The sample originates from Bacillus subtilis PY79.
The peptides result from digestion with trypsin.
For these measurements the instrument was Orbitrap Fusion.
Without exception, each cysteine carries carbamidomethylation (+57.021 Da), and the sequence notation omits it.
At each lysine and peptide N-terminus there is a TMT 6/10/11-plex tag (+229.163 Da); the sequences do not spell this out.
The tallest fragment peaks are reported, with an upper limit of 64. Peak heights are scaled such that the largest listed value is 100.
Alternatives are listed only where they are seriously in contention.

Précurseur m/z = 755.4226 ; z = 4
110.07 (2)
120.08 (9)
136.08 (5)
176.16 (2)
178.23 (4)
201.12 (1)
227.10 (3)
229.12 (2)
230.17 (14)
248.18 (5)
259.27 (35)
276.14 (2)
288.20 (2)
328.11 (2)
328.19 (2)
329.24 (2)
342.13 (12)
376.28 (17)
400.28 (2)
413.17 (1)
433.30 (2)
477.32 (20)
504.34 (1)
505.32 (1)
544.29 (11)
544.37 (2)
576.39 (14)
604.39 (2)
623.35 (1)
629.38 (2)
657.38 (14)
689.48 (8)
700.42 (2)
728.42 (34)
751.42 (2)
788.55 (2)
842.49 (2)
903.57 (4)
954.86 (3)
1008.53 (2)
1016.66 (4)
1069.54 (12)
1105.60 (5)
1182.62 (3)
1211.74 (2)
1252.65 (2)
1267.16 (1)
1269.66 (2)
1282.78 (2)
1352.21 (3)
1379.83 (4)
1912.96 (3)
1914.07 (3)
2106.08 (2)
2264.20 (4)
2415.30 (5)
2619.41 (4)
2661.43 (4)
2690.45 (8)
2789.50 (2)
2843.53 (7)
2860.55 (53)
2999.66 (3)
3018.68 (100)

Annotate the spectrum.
{"y1 +K": 376.28, "y2 +T": 477.32, "y3 +V": 576.39, "y4 +L": 689.48, "y5 +V": 788.55, "y6 +D": 903.57, "y7 +I": 1016.66, "b3 +GQE": 544.29, "b4 +I": 657.38, "b5 +A": 728.42, "b8 +PED": 1069.54, "b9 +L": 1182.62, "b10 +S": 1269.66, "a4": 629.38, "a5": 700.42, "int(VID)": 328.19, "int(PED)": 342.13, "int(APED)": 413.17, "F immonium": 120.08, "tag ion": 230.17}

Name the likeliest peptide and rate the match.
GQEIAPEDLSASFQNSVIDVLVTK - fairly confident

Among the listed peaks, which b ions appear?
b3, b4, b5, b8, b9 and b10.

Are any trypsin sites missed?
The peptide contains none.

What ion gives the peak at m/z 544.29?
At m/z 544.29: b3, corresponding to the first 3 residues (GQE), charge 1+.

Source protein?
tRNA N6-adenosine threonylcarbamoyltransferase (tsaD, O05518), residues 233 to 256.